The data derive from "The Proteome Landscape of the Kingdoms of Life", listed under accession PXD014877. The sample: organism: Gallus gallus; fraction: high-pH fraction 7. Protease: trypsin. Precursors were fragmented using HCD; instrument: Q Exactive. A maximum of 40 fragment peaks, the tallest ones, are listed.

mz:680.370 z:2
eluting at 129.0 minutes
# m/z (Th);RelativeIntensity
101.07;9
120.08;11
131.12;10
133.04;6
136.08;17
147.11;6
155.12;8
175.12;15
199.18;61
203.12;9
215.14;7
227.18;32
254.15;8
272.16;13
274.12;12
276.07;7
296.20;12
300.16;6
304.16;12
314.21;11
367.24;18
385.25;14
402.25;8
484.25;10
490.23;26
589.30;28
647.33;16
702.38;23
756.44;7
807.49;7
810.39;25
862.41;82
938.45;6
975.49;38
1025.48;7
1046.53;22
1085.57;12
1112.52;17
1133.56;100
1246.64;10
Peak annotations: 175.12 y1; 304.16 y2; 490.23 y4; 589.30 y5; 702.38 y6; 862.41 y7; 975.49 y8; 1046.53 y9; 1133.56 y10; 1246.64 y11; 227.18 b2; 314.21 b3; 385.25 b4; 296.20 b3-H2O; 367.24 b4-H2O; 199.18 a2; 254.15 int(LSA-H2O); 272.16 int(LSA); 274.12 int(IC(cam)); 133.04 C(cam) immonium
Candidates:
- ILSAIC(cam)IVGEER, 0.99
Modifications: carbamidomethylation on C6; Elemental formula: C58H102N16O19S; Cleavages seen: 10 of 11; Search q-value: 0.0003